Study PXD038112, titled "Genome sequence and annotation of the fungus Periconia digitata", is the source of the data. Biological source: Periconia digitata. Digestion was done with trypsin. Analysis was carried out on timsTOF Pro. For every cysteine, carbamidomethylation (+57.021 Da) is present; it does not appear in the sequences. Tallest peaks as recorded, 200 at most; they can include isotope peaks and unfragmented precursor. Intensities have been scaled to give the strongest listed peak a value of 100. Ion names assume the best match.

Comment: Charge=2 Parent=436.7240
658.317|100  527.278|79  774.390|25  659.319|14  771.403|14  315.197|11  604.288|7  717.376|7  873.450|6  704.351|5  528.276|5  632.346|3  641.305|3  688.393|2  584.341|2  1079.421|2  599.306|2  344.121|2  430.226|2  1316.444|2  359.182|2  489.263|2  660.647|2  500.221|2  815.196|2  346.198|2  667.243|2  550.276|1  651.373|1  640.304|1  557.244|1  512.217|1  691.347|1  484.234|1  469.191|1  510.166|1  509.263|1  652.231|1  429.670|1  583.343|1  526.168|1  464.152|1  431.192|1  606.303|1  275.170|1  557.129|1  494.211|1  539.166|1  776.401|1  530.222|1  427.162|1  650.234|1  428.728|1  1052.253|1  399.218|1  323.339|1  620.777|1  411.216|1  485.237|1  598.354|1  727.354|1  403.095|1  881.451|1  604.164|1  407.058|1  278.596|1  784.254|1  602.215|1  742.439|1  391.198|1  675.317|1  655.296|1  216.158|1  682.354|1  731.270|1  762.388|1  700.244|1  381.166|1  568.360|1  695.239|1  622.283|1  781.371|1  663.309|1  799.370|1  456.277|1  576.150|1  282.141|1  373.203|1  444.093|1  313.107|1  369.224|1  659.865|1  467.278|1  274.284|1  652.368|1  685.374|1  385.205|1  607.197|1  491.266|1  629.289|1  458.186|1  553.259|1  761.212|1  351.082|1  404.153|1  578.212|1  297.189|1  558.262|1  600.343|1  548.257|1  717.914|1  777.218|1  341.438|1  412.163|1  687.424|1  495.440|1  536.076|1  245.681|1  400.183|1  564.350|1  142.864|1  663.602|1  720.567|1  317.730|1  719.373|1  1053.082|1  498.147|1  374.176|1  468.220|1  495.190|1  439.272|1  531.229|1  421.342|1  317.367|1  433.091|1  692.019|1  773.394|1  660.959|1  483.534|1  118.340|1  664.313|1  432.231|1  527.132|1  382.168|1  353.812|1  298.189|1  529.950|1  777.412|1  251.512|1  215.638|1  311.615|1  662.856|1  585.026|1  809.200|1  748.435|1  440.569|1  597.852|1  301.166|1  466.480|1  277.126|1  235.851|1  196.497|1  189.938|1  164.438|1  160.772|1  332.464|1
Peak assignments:
315.20 y3
430.23 y4
527.28 y5
658.32 y6
771.40 y7
297.19 y3-18
509.26 y5-18
640.30 y6-18
298.19 y3-18 isotope
659.32 y6 isotope
Best candidate: TLMPDPAK
Confidence in the match: 0.99
Mods: none; Elemental formula: C38H65N9O12S; Matched intensity: 56%; Taxon: Periconia digitata; Precursor neutral mass: 871.433 Da; Order not fixed by the main ion series: P6-K8